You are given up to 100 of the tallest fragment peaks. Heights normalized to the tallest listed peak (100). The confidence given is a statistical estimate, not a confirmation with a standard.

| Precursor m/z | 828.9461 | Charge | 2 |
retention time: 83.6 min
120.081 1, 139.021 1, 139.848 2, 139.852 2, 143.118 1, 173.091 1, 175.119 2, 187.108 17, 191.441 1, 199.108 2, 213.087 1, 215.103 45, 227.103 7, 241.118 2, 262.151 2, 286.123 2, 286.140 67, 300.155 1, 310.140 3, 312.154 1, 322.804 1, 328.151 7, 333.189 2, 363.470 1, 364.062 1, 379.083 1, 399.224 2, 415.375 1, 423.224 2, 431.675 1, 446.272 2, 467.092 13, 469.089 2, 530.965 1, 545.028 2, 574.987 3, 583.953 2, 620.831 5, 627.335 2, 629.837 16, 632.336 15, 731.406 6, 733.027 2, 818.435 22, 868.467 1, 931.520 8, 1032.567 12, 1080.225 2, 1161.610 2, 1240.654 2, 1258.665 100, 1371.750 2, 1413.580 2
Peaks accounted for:
175.12: y1 +R
262.15: y2 +S
333.19: y3 +A
446.27: y4 +L
632.34: y6 +GE
731.41: y7 +V
818.44: y8 +S
931.52: y9 +I
1032.57: y10 +T
1161.61: y11 +E
1258.67: y12 +P
629.84: y12++
1371.75: y13 +L
215.10: b2 +DV
286.14: b3 +A
399.22: b4 +L
1240.65: y12-H2O
620.83: y12-H2O++
187.11: a2
199.11: internal PE-CO
227.10: internal PE
300.16: internal GEL
310.14: internal PET-H2O
328.15: internal PET
627.34: internal PETISV
Hits:
1. DVALPETISVGELASR: 0.99
Molecular formula: C71H121N19O26
Calculated mass: 1655.8730 Da
Precursor mass error: +2.8 ppm
Intensity explained: 86%
Bond coverage: 13 of 15
From protein: Translation initiation factor IF-2 (infB, A0A2K8U6V3)
Position in protein: 382-397
Observed mass: 1655.878 Da
Residues whose order the peaks leave open: D1-V2, G11-E12

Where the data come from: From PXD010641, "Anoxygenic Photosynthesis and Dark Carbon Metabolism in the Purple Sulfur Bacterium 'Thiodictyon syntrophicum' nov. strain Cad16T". Sample: Candidatus Thiodictyon syntrophicum str. Cad16. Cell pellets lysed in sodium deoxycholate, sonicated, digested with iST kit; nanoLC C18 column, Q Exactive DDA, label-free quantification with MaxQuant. Cleavage enzyme: trypsin. How were the spectra acquired? On Q Exactive, using HCD.